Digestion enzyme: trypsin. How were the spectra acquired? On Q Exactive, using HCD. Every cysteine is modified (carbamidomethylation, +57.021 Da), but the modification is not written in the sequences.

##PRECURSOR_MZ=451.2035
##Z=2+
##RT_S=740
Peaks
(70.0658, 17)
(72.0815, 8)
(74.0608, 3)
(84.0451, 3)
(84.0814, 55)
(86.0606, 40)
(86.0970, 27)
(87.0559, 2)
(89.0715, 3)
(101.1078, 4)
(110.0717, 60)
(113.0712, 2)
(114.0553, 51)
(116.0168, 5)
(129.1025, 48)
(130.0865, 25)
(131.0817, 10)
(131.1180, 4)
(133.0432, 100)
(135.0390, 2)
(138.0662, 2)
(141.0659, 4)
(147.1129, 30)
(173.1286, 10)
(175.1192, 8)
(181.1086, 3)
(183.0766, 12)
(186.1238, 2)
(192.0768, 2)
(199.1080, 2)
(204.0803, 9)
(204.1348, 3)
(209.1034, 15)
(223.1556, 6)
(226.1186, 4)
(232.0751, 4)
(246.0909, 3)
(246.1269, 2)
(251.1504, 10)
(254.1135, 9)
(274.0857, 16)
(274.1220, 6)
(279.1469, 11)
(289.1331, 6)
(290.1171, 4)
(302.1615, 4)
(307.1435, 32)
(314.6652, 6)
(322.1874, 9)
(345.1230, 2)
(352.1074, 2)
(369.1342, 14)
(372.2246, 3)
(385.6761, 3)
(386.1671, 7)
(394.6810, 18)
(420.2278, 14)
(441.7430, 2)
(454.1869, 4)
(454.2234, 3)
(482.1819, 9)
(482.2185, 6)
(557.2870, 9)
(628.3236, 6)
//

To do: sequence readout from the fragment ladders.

Since the precursor at m/z 451.2035 has charge 2+, its neutral mass is 900.392 Da.

Take water plus a proton (19.018) as the start and read the y series from the C-terminus:
y1 147.1129: +128.0951 = K
y2 307.1435: +160.0306 = C(+57.02)
y3 420.2278: +113.0843 = L/I
y4 557.2870: +137.0592 = H
y5 628.3236: +71.0366 = A
From the last y ion to the whole peptide (MH+): 273.08 = residues left unassigned

b series, reading in from the N-terminus, initial value a proton (1.007):
b1 114.0553: +113.0480 = A with the terminal +42.01
b2 274.0857: +160.0304 = C(+57.02)
b3 345.1230: +71.0373 = A
b4 482.1819: +137.0589 = H
Whole peptide (MH+, less water) minus the last b ion: 401.21 = residues left unassigned

The spectrum matches [Acetyl]-ACAHLCK, whose calculated mass is 900.395 Da. The masses do not tell L from I, so that choice is not read from the ladders.

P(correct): 0.90
Peak assignments: 147.11: y1, 307.14: y2, 420.23: y3, 557.29: y4, 279.15: y4 2+, 628.32: y5, 314.67: y5 2+, 394.68: y6 2+, 114.06: b1, 274.09: b2, 345.12: b3, 482.18: b4, 129.10: y1-H2O, 130.09: y1-NH3, 290.12: y2-NH3, 386.17: y6-NH3 2+, 289.13: b5-H2O 2+, 86.06: a1, 246.09: a2, 454.19: a4, 181.11: int(AH-CO), 204.08: int(CA-CO), 209.10: int(AH), 223.16: int(HL-CO), 232.08: int(CA), 246.13: int(LC-CO), 251.15: int(HL), 274.12: int(LC), 322.19: int(AHL), 369.13: int(CAH), 482.22: int(CAHL), 84.08: imm. K-NH3, 86.10: imm. L/I, 101.11: imm. K, 110.07: imm. H, 133.04: imm. C(cam)